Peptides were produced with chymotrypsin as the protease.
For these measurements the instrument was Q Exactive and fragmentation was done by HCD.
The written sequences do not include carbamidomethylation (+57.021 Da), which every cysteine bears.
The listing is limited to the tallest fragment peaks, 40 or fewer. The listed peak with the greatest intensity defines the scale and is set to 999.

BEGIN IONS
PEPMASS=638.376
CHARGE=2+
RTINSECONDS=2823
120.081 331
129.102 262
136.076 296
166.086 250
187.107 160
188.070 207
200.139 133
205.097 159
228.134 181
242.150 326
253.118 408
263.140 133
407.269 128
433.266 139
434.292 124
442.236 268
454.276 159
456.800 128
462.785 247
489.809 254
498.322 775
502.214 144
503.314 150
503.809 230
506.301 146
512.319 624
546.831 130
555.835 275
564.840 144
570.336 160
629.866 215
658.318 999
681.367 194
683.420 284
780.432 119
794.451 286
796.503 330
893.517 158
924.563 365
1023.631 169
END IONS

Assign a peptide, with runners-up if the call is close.
RLGDKILQVSF (prob. 0.99)

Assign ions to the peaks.
y1 at 166.086, y2 at 253.118, b4 at 442.236, b5 at 570.336, b6 at 683.420, b7 at 796.503, b8 at 924.563, b8²⁺ at 462.785, b9 at 1023.631, b9²⁺ at 512.319, b10²⁺ at 555.835, b8-NH3²⁺ at 454.276, b9-H2O²⁺ at 503.314, b9-NH3²⁺ at 503.809, b10-H2O²⁺ at 546.831, precursor-NH3²⁺ at 629.866, internal VS at 187.107, internal QV-CO at 200.139, internal QV at 228.134, internal LQ at 242.150, F immonium at 120.081

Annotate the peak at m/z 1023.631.
The annotation at m/z 1023.631 is b9, which stands for the first 9 residues (RLGDKILQV), charge 1+.

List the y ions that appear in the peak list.
y1 and y2.

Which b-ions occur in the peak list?
b4, b5, b6, b7, b8, b9 and b10.

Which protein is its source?
ELAV-like protein 1 (ELAVL1, Q15717), residues 309 to 319.